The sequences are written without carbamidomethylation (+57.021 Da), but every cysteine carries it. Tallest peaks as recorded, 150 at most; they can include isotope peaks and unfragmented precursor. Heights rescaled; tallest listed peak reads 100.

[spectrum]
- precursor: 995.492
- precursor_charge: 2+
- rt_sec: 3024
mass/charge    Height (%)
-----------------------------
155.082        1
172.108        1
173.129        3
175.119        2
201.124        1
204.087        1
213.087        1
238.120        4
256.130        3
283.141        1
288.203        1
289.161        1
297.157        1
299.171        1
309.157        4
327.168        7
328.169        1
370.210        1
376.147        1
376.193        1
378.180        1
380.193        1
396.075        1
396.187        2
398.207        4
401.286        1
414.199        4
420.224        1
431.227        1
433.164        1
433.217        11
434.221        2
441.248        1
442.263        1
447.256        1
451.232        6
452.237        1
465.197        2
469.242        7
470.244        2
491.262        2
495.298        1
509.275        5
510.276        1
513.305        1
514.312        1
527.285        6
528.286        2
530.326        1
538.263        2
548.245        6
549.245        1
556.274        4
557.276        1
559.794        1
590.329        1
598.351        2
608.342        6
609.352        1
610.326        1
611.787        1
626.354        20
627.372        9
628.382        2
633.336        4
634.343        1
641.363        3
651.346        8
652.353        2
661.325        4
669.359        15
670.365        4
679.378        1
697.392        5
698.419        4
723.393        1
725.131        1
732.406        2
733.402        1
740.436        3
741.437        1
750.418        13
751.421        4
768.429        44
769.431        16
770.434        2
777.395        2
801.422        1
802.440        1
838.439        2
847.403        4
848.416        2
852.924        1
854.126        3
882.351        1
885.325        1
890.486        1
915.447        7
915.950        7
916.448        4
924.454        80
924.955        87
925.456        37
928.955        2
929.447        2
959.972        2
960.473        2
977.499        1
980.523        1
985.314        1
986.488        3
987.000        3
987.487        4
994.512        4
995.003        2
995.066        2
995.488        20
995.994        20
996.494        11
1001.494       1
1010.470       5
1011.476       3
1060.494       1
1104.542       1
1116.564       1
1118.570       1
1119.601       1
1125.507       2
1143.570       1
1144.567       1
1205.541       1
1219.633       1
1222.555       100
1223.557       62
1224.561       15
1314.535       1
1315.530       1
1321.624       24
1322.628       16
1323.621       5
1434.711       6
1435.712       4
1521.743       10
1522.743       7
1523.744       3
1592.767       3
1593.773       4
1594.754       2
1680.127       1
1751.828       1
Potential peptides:
#1 AAPGTASLVPDYWIDGSNR 0.99
Modifications: none | Formula: C88H132N24O29 | Theoretical neutral mass: 1988.9592 Da | Bond coverage: 17 of 18 | From protein: Calcium/calmodulin-dependent protein kinase type IV (CAMK4, Q16566) | Position in protein: 21-39 | Species: Homo sapiens | Precursor neutral mass: 1988.969 Da
Peak annotations: 175.119 (y1) | 289.161 (y2) | 376.193 (y3) | 433.217 (y4) | 548.245 (y5) | 661.325 (y6) | 847.403 (y7) | 1010.470 (y8) | 1125.507 (y9) | 1222.555 (y10) | 1321.624 (y11) | 1434.711 (y12) | 1521.743 (y13) | 1592.767 (y14) | 924.454 (y17^2) | 959.972 (y18^2) | 297.157 (b4) | 398.207 (b5) | 469.242 (b6) | 556.274 (b7) | 669.359 (b8) | 768.429 (b9) | 1143.570 (b12) | 915.447 (y17-H2O^2) | 380.193 (b5-H2O) | 451.232 (b6-H2O) | 538.263 (b7-H2O) | 651.346 (b8-H2O) | 750.418 (b9-H2O) | 370.210 (a5) | 441.248 (a6) | 641.363 (a8) | 740.436 (a9) | 986.488 (precursor-H2O^2) | 995.488 (precursor^2) | 155.082 (internal-PG) | 173.129 (internal-SL-CO) | 201.124 (internal-SL) | 213.087 (internal-PD) | 238.120 (internal-PGT-H2O) | 256.130 (internal-PGT) | 327.168 (internal-APGT) | 414.199 (internal-PGTAS) | 527.285 (internal-PGTASL) | 328.169 (internal-APGT 13C) | 434.221 (y4 13C) | 452.237 (b6-H2O 13C) | 470.244 (b6 13C) | 528.286 (internal-PGTASL 13C) | 549.245 (y5 13C) | 557.276 (b7 13C) | 652.353 (b8-H2O 13C) | 670.365 (b8 13C) | 741.437 (a9 13C) | 751.421 (b9-H2O 13C) | 769.431 (b9 13C) | 770.434 (b9 13C2) | 915.950 (y17-H2O^2 13C) | 916.448 (y17-H2O^2 13C2) | 924.955 (y17^2 13C) | 925.456 (y17^2 13C2) | 960.473 (y18^2 13C) | 995.994 (precursor^2 13C) | 996.494 (precursor^2 13C2) | 1011.476 (y8 13C) | 1144.567 (b12 13C) | 1223.557 (y10 13C) | 1224.561 (y10 13C2) | 1322.628 (y11 13C) | 1323.621 (y11 13C2) | 1435.712 (y12 13C) | 1522.743 (y13 13C) | 1523.744 (y13 13C2) | 1593.773 (y14 13C)

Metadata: The sample was prepared from Homo sapiens. Which fragmentation method? HCD.